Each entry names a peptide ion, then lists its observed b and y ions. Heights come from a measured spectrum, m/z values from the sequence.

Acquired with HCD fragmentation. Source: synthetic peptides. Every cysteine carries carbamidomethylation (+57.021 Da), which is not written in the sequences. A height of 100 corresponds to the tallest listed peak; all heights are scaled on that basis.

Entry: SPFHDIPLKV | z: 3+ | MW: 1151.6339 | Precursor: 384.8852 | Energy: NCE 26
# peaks
118.086 | 11 "y1"
185.092 | 9 "b2"
228.663 | 46 "y4(2+)"
235.113 | 6 "b4(2+)"
246.181 | 58 "y2"
292.627 | 26 "b5(2+)"
332.160 | 2 "b3"
349.169 | 4 "b6(2+)"
359.265 | 17 "y3"
397.695 | 3 "b7(2+)"
411.248 | 12 "y7(2+)"
456.318 | 100 "y4"
469.219 | 6 "b4"
484.782 | 22 "y8(2+)"
533.308 | 20 "y9(2+)"
569.402 | 7 "y5"
584.246 | 62 "b5"
684.429 | 7 "y6"
697.330 | 16 "b6"
794.383 | 2 "b7"
907.467 | 3 "b8"
968.556 | 1 "y8"
//

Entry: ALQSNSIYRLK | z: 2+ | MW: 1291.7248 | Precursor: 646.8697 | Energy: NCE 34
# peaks
147.113 | 6 "y1"
185.128 | 23 "b2"
260.197 | 5 "y2"
313.187 | 11 "b3"
390.242 | 2 "y6(2+)"
400.219 | 3 "b4"
416.298 | 11 "y3"
447.264 | 1 "y7(2+)"
490.780 | 3 "y8(2+)"
554.809 | 14 "y9(2+)"
579.361 | 31 "y4"
601.294 | 1 "b6"
611.351 | 8 "y10(2+)"
692.445 | 18 "y5"
779.477 | 33 "y6"
893.520 | 38 "y7"
980.552 | 100 "y8"
1033.542 | 4 "b9"
1108.611 | 44 "y9"
1146.627 | 1 "b10"
//

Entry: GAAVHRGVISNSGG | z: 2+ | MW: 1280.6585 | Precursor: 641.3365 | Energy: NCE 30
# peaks
129.066 | 13 "b2"
133.061 | 10 "y2"
200.103 | 52 "b3"
220.093 | 31 "y3"
299.171 | 14 "b4"
374.714 | 20 "b8(2+)"
421.168 | 31 "y5"
431.256 | 32 "b9(2+)"
436.230 | 17 "b5"
474.772 | 28 "b10(2+)"
492.254 | 31 "y10(2+)"
531.794 | 76 "b11(2+)"
534.252 | 20 "y6"
541.789 | 10 "y11(2+)"
575.310 | 95 "b12(2+)"
577.307 | 18 "y12(2+)"
592.331 | 21 "b6"
603.821 | 29 "b13(2+)"
633.320 | 50 "y7"
748.421 | 51 "b8"
846.443 | 21 "y9"
861.505 | 100 "b9"
948.537 | 15 "b10"
983.502 | 71 "y10"
1062.580 | 29 "b11"
1082.570 | 10 "y11"
//

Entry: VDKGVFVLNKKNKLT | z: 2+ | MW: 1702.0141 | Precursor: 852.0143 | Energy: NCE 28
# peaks
120.066 | 2 "y1"
343.198 | 4 "b3"
361.245 | 5 "y3"
400.219 | 12 "b4"
475.287 | 4 "y4"
499.287 | 19 "b5"
603.382 | 5 "y5"
646.356 | 10 "b6"
671.896 | 4 "b12(2+)"
680.919 | 6 "y12(2+)"
731.477 | 5 "y6"
735.943 | 53 "b13(2+)"
744.967 | 47 "y13(2+)"
792.485 | 100 "b14(2+)"
802.480 | 8 "y14(2+)"
845.520 | 9 "y7"
858.508 | 5 "b8"
958.604 | 14 "y8"
1057.673 | 12 "y9"
1100.646 | 6 "b10"
1204.741 | 25 "y10"
1228.741 | 6 "b11"
1342.784 | 5 "b12"
1360.831 | 10 "y12"
//

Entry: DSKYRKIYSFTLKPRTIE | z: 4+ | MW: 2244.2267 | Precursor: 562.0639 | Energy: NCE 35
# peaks
148.060 | 28 "y1"
203.066 | 4 "b2"
261.145 | 2 "y2"
308.177 | 13 "y5(2+)"
325.666 | 1 "b5(2+)"
372.224 | 7 "y6(2+)"
389.714 | 2 "b6(2+)"
428.766 | 2 "y7(2+)"
446.256 | 5 "b7(2+)"
463.910 | 1 "b11(3+)"
479.290 | 3 "y8(2+)"
518.293 | 7 "y4"
527.788 | 4 "b8(2+)"
552.824 | 2 "y9(2+)"
571.304 | 5 "b9(2+)"
584.677 | 2 "y14(3+)"
596.340 | 4 "y10(2+)"
615.346 | 100 "y5"
639.031 | 15 "y15(3+)"
644.838 | 6 "b10(2+)"
650.326 | 1 "b5"
662.370 | 2 "b16(3+)"
677.872 | 7 "y11(2+)"
681.730 | 10 "y16(3+)"
695.362 | 13 "b11(2+)"
700.065 | 2 "b17(3+)"
710.741 | 3 "y17(3+)"
734.414 | 2 "y12(2+)"
743.441 | 13 "y6"
751.904 | 7 "b12(2+)"
778.421 | 1 "b6"
856.525 | 5 "y7"
891.505 | 1 "b7"
957.573 | 2 "y8"
//

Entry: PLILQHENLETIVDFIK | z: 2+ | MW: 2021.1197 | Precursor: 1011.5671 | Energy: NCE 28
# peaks
147.113 | 18 "y1"
211.144 | 55 "b2"
260.197 | 27 "y2"
324.228 | 73 "b3"
407.265 | 55 "y3"
437.312 | 36 "b4"
522.292 | 45 "y4"
565.371 | 45 "b5"
621.361 | 36 "y5"
644.848 | 36 "b11(2+)"
701.390 | 18 "b12(2+)"
702.430 | 36 "b6"
729.385 | 18 "y12(2+)"
734.445 | 9 "y6"
793.415 | 9 "y13(2+)"
808.438 | 100 "b14(2+)"
831.472 | 27 "b7"
835.492 | 27 "y7"
849.957 | 45 "y14(2+)"
881.972 | 18 "b15(2+)"
906.499 | 36 "y15(2+)"
945.515 | 18 "b8"
964.535 | 18 "y8"
1058.599 | 18 "b9"
1077.619 | 9 "y9"
1187.642 | 18 "b10"
1191.662 | 27 "y10"
1288.690 | 9 "b11"
1320.705 | 27 "y11"
1401.774 | 9 "b12"
1457.763 | 45 "y12"
1500.842 | 9 "b13"
1585.822 | 18 "y13"
1615.869 | 9 "b14"
//

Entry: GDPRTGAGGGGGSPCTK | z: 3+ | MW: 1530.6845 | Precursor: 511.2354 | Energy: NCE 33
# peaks
147.113 | 7 "y1"
173.056 | 16 "b2"
248.160 | 11 "y2"
253.126 | 15 "y4(2+)"
296.642 | 8 "y5(2+)"
325.152 | 2 "y6(2+)"
328.162 | 5 "b7(2+)"
353.663 | 1 "y7(2+)"
356.672 | 6 "b8(2+)"
382.174 | 3 "y8(2+)"
385.183 | 6 "b9(2+)"
408.191 | 10 "y3"
410.685 | 2 "y9(2+)"
413.694 | 6 "b10(2+)"
426.210 | 2 "b4"
442.204 | 6 "b11(2+)"
470.715 | 2 "b12(2+)"
503.225 | 2 "y12(2+)"
505.244 | 100 "y4"
527.257 | 1 "b5"
584.279 | 2 "b6"
592.276 | 18 "y5"
631.799 | 5 "y14(2+)"
649.297 | 29 "y6"
655.316 | 11 "b7"
680.325 | 95 "y15(2+)"
706.319 | 30 "y7"
712.337 | 8 "b8"
763.340 | 19 "y8"
769.359 | 7 "b9"
820.362 | 7 "y9"
826.380 | 3 "b10"
877.383 | 6 "y10"
883.402 | 1 "b11"
940.423 | 1 "b12"
//

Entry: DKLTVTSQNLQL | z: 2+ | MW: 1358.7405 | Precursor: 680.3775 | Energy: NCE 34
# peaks
132.102 | 45 "y1"
244.129 | 73 "b2"
260.160 | 88 "y2"
329.692 | 6 "b6(2+)"
357.213 | 64 "b3"
373.245 | 9 "y3"
437.237 | 3 "b8(2+)"
458.261 | 67 "b4"
487.287 | 3 "y4"
494.259 | 27 "b9(2+)"
550.801 | 15 "b10(2+)"
557.329 | 85 "b5"
615.346 | 6 "y5"
658.377 | 36 "b6"
745.409 | 18 "b7"
873.468 | 39 "b8"
987.511 | 100 "b9"
1100.595 | 33 "b10"
//

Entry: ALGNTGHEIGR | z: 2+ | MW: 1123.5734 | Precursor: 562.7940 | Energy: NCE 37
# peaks
175.119 | 40 "y1"
185.128 | 26 "b2"
232.140 | 20 "y2"
242.150 | 4 "b3"
306.167 | 12 "y5(2+)"
334.677 | 6 "y6(2+)"
345.224 | 28 "y3"
385.201 | 21 "y7(2+)"
442.223 | 8 "y8(2+)"
457.241 | 11 "b5"
470.733 | 23 "y9(2+)"
474.267 | 36 "y4"
527.275 | 11 "y10(2+)"
611.326 | 32 "y5"
651.321 | 6 "b7"
668.347 | 65 "y6"
769.395 | 44 "y7"
883.438 | 20 "y8"
940.460 | 100 "y9"
//

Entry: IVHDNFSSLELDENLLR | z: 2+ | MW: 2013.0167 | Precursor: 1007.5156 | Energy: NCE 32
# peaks
175.119 | 22 "y1"
213.160 | 40 "b2"
288.203 | 7 "y2"
350.219 | 40 "b3"
401.287 | 4 "y3"
465.246 | 16 "b4"
501.267 | 7 "y8(2+)"
515.330 | 12 "y4"
579.289 | 12 "b5"
644.373 | 32 "y5"
718.375 | 27 "y12(2+)"
726.357 | 15 "b6"
759.400 | 15 "y6"
775.396 | 3 "y13(2+)"
813.389 | 4 "b7"
832.910 | 27 "y14(2+)"
872.484 | 23 "y7"
901.439 | 100 "y15(2+)"
950.974 | 10 "y16(2+)"
1001.526 | 100 "y8"
1013.505 | 3 "b9"
1114.610 | 16 "y9"
1142.548 | 6 "b10"
1201.642 | 32 "y10"
1288.674 | 54 "y11"
1370.659 | 2 "b12"
1435.743 | 59 "y12"
1549.786 | 36 "y13"
1664.813 | 46 "y14"
1801.871 | 5 "y15"
//

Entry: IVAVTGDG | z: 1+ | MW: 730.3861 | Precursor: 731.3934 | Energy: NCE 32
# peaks
191.066 | 9 "y2"
213.160 | 48 "b2"
248.088 | 5 "y3"
284.197 | 100 "b3"
349.135 | 25 "y4"
383.265 | 9 "b4"
448.204 | 8 "y5"
484.313 | 4 "b5"
519.241 | 3 "y6"
//

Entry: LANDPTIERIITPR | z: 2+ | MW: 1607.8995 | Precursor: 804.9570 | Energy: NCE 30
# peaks
175.119 | 2 "y1"
185.128 | 1 "b2"
272.172 | 3 "y2"
373.219 | 1 "y3"
414.198 | 2 "b4"
598.362 | 100 "y10(2+)"
1337.742 | 1 "b12"
//

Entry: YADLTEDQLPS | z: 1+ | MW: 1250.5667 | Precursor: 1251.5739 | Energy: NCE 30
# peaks
203.103 | 33 "y2"
235.108 | 10 "b2"
316.187 | 9 "y3"
350.135 | 100 "b3"
463.219 | 37 "b4"
559.272 | 10 "y5"
564.266 | 38 "b5"
693.309 | 23 "b6"
808.336 | 40 "b7"
936.395 | 57 "b8"
1049.479 | 29 "b9"
//

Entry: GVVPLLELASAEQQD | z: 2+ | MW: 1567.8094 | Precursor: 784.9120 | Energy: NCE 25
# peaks
134.045 | 3 "y1"
157.097 | 33 "b2"
256.166 | 76 "b3"
262.103 | 100 "y2"
353.218 | 14 "b4"
390.162 | 47 "y3"
466.302 | 16 "b5"
519.205 | 23 "y4"
579.386 | 55 "b6"
590.242 | 18 "y5"
677.274 | 58 "y6"
708.429 | 84 "b7"
748.311 | 45 "y7"
821.513 | 45 "b8"
861.395 | 83 "y8"
892.550 | 63 "b9"
979.582 | 21 "b10"
990.437 | 32 "y9"
1050.619 | 13 "b11"
1103.521 | 11 "y10"
1179.662 | 24 "b12"
1307.721 | 17 "b13"
1313.658 | 79 "y12"
//